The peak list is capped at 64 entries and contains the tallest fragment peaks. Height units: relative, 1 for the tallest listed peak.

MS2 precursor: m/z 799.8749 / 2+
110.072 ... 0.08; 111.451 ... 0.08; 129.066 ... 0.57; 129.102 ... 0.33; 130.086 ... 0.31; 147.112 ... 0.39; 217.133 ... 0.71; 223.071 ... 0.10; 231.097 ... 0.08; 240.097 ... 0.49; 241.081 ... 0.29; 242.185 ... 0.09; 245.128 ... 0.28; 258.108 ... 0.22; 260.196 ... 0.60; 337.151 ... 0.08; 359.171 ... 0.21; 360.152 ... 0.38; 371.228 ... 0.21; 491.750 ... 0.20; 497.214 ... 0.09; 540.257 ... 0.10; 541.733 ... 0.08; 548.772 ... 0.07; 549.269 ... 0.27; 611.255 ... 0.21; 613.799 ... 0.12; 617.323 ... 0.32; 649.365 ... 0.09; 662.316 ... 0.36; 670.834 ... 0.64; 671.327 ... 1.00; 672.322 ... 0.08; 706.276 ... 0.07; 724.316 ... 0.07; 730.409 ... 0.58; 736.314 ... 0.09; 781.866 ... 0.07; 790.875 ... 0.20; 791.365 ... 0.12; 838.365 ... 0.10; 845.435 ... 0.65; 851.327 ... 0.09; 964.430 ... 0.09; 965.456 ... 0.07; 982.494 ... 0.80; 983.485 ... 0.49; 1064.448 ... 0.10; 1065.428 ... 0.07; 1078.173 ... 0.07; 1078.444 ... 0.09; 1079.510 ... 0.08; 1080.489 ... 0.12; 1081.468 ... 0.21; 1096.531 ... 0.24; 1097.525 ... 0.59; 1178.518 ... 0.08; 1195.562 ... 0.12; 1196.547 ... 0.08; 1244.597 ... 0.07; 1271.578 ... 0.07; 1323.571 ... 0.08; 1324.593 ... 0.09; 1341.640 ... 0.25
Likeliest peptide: EQPFN[Deamidated]HDINNELK
How sure: 0.99
Modifications: deamidation on N5
Chemical formula: C69H103N19O25
Theoretical neutral mass: 1597.7373 Da
Taxon: Homo sapiens
Peak identities: 147.112 y1 +K; 260.196 y2 +L; 617.323 y5 +NNE; 730.409 y6 +I; 845.435 y7 +D; 982.494 y8 +H; 491.750 y8++; 1097.525 y9 +N[Deamidated]; 549.269 y9++; 1244.597 y10 +F; 1341.640 y11 +P; 671.327 y11++; 258.108 b2 +EQ; 129.102 y1-H2O; 130.086 y1-NH3; 242.185 y2-H2O; 371.228 y3-H2O; 965.456 y8-NH3; 1079.510 y9-H2O; 1080.489 y9-NH3; 540.257 y9-H2O++; 613.799 y10-H2O++; 662.316 y11-H2O++; 240.097 b2-H2O; 241.081 b2-NH3; 337.151 b3-H2O; 736.314 b6-H2O; 851.327 b7-H2O; 964.430 b8-H2O; 1078.444 b9-H2O; 790.875 parent-H2O++; 791.365 parent-NH3++; 217.133 internal PF-CO; 245.128 internal PF; 360.152 internal PFN[Deamidated]; 497.214 internal PFN[Deamidated]H; 110.072 immonium H

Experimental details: The sample was taken from Homo sapiens. The enzyme used for digestion was trypsin. Peptide fragmentation: HCD.